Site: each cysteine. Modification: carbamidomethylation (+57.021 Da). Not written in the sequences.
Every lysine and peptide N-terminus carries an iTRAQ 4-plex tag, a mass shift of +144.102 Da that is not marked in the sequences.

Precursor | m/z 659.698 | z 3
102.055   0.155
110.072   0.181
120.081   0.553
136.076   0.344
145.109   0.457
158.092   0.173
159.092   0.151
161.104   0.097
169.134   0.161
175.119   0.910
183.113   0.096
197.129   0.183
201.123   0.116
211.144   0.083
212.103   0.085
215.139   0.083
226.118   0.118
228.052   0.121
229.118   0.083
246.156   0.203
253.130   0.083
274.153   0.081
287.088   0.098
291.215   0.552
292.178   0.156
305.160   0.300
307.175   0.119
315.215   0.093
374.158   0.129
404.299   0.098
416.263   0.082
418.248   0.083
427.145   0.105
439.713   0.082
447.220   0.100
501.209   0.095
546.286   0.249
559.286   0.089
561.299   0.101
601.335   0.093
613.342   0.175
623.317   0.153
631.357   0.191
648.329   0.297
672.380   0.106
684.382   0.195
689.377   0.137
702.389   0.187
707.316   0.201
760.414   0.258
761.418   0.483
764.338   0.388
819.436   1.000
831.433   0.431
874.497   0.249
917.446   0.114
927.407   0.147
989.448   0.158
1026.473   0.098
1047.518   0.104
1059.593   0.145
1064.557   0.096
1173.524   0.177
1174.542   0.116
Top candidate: AVTQSAEITIPVTFEAR
Probability: 0.99
Theoretical neutral mass: 1976.0700 Da | Explained intensity: 39% | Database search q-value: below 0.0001 | From protein: Heat shock protein beta-1 (Hspb1, P14602) | Position in protein: 176-192 | Protein's organism: Mus musculus | Precursor neutral mass: 1976.072 Da | Stretches of unproven order: A1-V2, Q4-S5, I8-I10, P11-V12, T13-E15
Interpreted peaks:
175.119	y1+
246.156	y2+
623.317	y5+
819.436	y7+
315.215	b2+
416.263	b3+
631.357	b5+
702.389	b6+
831.433	b7+
158.092	y1-NH3+
613.342	b5-H2O+
684.382	b6-H2O+
102.055	E immonium
120.081	F immonium
145.109	cleaved tag

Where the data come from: The biological material was derived from Mus musculus. The sample: material: sperm; itraq mix: Cmtm4 knockout and wild type. The sample was digested using trypsin. The measurements were made on Q Exactive.